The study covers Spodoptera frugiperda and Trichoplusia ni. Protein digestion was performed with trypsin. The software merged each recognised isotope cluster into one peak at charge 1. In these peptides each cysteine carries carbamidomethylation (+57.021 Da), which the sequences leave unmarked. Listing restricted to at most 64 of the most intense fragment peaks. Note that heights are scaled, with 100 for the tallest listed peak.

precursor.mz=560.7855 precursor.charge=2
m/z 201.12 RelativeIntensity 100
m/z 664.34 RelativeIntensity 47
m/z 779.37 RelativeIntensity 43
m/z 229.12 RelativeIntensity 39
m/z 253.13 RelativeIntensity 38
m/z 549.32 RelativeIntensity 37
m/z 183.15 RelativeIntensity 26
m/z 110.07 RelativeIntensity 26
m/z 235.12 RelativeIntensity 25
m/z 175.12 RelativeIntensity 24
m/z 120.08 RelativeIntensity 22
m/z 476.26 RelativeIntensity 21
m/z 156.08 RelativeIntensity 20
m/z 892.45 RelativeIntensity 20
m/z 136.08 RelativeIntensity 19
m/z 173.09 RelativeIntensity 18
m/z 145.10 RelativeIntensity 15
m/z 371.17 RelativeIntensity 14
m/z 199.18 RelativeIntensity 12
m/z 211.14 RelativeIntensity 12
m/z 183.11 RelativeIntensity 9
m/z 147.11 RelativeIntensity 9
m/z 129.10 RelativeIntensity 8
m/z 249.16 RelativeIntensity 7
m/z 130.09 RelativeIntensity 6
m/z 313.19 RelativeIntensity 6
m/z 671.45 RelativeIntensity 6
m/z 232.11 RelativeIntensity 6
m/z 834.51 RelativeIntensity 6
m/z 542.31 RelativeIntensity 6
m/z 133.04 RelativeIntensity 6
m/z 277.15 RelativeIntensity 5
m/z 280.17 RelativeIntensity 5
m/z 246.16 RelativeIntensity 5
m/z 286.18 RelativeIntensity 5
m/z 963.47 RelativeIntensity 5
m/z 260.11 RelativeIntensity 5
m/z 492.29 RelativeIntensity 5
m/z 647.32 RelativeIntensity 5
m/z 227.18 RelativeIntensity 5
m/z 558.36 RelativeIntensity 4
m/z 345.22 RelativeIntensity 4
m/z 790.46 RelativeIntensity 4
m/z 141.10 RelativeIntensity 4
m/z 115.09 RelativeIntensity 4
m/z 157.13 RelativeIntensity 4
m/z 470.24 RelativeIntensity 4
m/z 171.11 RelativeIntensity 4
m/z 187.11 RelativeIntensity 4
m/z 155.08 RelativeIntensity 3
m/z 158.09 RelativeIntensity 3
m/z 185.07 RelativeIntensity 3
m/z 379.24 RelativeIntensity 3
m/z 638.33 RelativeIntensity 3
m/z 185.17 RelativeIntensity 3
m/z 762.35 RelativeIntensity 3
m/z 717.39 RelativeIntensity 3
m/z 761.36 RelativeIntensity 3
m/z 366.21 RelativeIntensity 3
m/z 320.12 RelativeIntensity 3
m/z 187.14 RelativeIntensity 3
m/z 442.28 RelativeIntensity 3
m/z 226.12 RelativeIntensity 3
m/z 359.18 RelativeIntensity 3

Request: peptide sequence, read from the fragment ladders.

The precursor's neutral mass is 1119.556 Da, given m/z 560.7855 and charge 2+.

y series | from C-terminus | start H2O + H+ (19.018):
y1 175.12: +156.10 = R
y2 246.16: +71.04 = A
y3 345.22: +99.06 = V
y4 492.29: +147.07 = F
y5 549.32: +57.03 = G
y6 664.34: +115.02 = a mass that would fit D
y7 779.37: +115.03 = D
y8 892.45: +113.08 = L/I
From: last y ion; to: whole peptide (MH+); difference: 228.11 = a mass that would fit D + L/I, or E + V

What the steps support is {228.11}LD{115.02}GFVAR; they leave the rest open. L stands for leucine or isoleucine, which have the same mass.

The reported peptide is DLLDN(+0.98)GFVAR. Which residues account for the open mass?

- DL: calculated 228.111, observed 228.11
- N(+0.98): calculated 115.027, observed 115.02
Whole peptide: calculated 1119.556 Da, measured 1119.556.

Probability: 99%
Peak labels: a2 at 201.12, y6 at 664.34, y7 at 779.37, b2 at 229.12, y5 at 549.32, y1 at 175.12, immonium F at 120.08, y8 at 892.45, int(LL-CO) at 199.18, y2 at 246.16, y4 at 492.29, y6-NH3 at 647.32, int(LL) at 227.18, y3 at 345.22, int(VA) at 171.11, y1-NH3 at 158.09, y7-NH3 at 762.35, y7-H2O at 761.36, int(N(+0.98)GF) at 320.12